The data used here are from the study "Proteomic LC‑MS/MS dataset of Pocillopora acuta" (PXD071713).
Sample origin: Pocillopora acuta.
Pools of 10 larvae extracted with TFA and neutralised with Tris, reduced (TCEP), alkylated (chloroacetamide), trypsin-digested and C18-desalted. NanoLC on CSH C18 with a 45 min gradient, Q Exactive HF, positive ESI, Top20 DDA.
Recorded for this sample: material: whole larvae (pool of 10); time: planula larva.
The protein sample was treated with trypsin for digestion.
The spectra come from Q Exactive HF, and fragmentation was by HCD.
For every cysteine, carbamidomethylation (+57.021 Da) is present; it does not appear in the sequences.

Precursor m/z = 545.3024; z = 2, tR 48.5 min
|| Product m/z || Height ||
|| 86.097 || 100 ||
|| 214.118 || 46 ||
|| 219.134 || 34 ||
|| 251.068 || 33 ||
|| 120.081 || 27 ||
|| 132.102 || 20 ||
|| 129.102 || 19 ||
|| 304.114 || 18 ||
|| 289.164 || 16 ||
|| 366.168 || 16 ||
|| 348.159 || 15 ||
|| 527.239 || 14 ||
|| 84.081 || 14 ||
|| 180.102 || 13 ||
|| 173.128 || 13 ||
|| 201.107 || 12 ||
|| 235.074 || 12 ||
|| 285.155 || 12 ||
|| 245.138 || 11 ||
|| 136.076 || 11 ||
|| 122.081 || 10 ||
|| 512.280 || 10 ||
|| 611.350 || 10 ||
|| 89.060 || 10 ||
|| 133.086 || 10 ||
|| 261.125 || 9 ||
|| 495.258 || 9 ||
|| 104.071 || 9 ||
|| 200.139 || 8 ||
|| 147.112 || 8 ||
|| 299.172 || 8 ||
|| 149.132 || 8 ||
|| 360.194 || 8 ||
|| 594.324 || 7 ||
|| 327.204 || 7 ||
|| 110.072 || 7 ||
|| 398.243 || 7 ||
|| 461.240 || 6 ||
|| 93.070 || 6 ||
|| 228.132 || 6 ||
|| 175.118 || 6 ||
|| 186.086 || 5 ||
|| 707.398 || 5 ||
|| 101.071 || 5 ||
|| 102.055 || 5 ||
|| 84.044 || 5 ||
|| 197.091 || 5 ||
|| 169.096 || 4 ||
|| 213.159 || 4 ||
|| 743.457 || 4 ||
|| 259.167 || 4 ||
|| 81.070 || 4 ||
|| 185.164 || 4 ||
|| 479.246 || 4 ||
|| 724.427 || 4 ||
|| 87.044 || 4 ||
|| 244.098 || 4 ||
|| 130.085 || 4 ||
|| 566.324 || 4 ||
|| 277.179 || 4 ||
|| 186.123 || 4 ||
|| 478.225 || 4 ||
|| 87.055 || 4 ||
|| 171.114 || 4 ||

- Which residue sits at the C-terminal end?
  Leucine or isoleucine [L/I].

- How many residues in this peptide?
  The peptide has 10 residues.

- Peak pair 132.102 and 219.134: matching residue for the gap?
  Subtraction gives 87.032, which matches the residue mass of serine (S) (87.032).

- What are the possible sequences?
  1. VNIGQVIM(ox)SL (confidence 99%)

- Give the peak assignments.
  y1 132.10, y2 219.13, y3 366.17, b2 214.12, b3 327.20, b5 512.28, b6 611.35, y3-H2O 348.16, y4-H2O 461.24, b2-NH3 197.09, b5-NH3 495.26, b6-NH3 594.32, a2 186.12, int IG 171.11, int VI-CO 185.16, int GQ 186.09, int NI-CO 200.14, int VI 213.16, int NI 228.13, int M(ox)S 235.07, int IM(ox) 261.13, int NIG 285.16, int IGQ 299.17, int VIM(ox) 360.19, imm. Q-NH3 84.04, imm. L/I 86.10, imm. N 87.06, imm. Q 101.07

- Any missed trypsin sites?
  No missed sites.

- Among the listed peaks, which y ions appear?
  y1, y2 and y3.

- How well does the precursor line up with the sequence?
  Error +0.2 ppm vs. calculated m/z 545.3023.

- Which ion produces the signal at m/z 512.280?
  Identity of m/z 512.280: b5 - the first 5 residues (VNIGQ), charge 1+.